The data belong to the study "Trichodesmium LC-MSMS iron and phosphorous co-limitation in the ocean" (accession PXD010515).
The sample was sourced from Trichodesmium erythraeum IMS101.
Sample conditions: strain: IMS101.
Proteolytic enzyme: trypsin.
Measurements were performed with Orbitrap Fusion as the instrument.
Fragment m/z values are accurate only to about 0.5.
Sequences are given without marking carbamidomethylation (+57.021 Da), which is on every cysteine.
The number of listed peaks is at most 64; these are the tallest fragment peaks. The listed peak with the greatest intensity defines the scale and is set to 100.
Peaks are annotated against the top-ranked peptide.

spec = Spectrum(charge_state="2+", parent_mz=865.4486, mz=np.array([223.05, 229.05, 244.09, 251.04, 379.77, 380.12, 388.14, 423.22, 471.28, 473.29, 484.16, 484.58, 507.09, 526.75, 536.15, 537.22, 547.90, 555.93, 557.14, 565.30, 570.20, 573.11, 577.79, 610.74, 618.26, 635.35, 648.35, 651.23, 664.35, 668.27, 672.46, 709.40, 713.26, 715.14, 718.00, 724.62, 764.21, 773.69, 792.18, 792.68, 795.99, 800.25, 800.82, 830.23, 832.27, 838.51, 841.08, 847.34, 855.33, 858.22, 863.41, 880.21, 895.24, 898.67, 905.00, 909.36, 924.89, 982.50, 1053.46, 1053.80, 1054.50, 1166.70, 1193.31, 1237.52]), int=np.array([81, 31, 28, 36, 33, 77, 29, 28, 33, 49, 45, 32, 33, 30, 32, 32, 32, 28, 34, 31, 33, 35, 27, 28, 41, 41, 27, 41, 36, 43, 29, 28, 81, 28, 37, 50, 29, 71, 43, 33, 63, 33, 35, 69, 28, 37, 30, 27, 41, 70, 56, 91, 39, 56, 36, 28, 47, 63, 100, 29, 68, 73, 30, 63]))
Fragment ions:
473.29  y4
838.51  y7
982.50  y9
1053.46  y10
1166.70  y11
1237.52  y12
251.04  b2
380.12  b3
223.05  a2
Shortlist:
- SYEIAIASGHLDQLGR	near certain
PTMs: none
Formula: C75H120N22O25
Precursor error: +1.8 ppm
Source protein: 3-dehydroquinate synthase (aroB, Q10V03)
Location: 12-27
Order not fixed by the main ion series: S1-Y2, S8-G9, H10-D12, Q13-R16